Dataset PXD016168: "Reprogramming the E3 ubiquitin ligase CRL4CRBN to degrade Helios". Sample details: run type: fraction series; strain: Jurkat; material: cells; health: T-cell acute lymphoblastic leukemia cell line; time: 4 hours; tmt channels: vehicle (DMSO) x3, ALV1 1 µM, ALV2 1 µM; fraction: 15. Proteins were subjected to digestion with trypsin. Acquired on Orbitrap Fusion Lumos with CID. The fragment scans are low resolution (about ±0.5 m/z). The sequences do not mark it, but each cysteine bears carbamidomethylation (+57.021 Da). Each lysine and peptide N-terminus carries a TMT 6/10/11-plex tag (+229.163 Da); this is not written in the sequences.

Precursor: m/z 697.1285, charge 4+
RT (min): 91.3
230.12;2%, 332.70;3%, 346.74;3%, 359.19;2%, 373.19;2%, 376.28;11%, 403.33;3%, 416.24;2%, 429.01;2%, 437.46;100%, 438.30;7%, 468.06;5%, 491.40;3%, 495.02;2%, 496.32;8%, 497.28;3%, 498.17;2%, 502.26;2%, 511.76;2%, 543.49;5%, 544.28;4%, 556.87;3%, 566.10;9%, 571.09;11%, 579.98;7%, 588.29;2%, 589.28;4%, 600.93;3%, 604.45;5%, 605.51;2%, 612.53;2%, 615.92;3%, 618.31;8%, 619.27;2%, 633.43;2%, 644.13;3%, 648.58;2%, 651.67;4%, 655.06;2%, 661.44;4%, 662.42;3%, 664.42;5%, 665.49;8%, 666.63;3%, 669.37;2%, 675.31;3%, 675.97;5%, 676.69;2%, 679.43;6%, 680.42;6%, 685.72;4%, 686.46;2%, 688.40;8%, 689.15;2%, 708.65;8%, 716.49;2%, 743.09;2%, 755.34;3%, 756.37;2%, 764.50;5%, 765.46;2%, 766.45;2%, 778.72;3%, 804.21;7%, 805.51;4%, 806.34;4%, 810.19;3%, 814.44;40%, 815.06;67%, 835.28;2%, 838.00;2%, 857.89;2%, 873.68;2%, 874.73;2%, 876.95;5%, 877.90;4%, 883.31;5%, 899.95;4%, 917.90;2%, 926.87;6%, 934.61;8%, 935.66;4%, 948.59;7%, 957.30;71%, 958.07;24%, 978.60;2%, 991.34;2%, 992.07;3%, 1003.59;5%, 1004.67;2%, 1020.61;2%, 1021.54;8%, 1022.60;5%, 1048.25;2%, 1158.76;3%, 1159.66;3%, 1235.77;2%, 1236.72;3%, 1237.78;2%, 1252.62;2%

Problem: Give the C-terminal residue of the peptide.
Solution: Residue: lysine (K).

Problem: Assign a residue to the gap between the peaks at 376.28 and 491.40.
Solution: For a gap of 115.12, the match is aspartate (D), with residue mass 115.03.

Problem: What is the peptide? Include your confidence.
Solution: EHPVIESHPDNALEDLRLDK, very strong

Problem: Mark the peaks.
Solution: 376.28 [y1], 491.40 [y2], 604.45 [y3], 437.46 [y5^2+], 708.65 [y10^2+], 814.44 [y12^2+], 618.31 [y14^3+], 496.32 [b2], 805.51 [b5], 934.61 [b6], 1021.54 [b7], 1158.76 [b8], 957.30 [b15^2+], 1003.59 [b7-H2O], 571.09 [b8-H2O^2+], 497.28 [b2 13C], 605.51 [y3 13C], 935.66 [b6 13C], 1004.67 [b7-H2O 13C], 1022.60 [b7 13C]